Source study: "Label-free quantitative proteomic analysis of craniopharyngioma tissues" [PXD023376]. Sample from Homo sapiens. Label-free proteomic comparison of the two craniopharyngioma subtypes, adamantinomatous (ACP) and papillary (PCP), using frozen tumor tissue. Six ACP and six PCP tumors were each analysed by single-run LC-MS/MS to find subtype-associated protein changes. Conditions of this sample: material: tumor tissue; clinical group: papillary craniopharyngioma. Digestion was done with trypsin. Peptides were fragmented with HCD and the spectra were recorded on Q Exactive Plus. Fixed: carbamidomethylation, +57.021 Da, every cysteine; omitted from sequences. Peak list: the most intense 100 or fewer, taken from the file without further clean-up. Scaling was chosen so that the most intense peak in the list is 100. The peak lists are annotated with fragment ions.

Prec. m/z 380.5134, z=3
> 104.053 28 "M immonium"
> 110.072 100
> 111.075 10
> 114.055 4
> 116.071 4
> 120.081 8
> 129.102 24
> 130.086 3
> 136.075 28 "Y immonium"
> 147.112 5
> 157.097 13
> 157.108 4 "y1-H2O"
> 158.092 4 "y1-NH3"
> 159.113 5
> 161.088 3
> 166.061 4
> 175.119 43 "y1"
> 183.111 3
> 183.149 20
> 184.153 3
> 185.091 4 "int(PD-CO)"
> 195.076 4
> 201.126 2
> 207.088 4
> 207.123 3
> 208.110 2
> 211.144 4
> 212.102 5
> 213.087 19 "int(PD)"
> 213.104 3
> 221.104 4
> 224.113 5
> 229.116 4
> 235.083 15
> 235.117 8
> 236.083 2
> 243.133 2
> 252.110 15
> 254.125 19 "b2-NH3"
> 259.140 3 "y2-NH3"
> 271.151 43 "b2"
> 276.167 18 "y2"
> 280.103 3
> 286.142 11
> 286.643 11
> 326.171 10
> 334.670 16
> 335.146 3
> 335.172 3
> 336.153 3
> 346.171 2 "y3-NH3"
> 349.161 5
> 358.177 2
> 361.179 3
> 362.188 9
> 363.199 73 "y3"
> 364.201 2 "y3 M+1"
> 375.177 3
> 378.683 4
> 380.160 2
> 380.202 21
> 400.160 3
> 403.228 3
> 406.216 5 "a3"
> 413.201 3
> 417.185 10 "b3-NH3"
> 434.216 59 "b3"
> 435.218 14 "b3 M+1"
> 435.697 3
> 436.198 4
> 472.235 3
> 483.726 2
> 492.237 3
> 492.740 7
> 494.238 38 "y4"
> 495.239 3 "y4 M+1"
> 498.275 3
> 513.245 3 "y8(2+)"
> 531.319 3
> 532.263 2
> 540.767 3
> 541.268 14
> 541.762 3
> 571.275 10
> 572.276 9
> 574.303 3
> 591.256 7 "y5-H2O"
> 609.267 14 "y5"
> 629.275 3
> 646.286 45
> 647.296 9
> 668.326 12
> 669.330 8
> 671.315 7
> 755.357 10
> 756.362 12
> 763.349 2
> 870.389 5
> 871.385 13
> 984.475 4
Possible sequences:
  NRYPDMSTR (near certain, 99%)
Modified residues: none
Formula: C46H74N16O16S
Calculated mass: 1138.5189 Da
Precursor mass error: -0.5 ppm
Intensity explained: 42%
Neutral mass: 1138.518 Da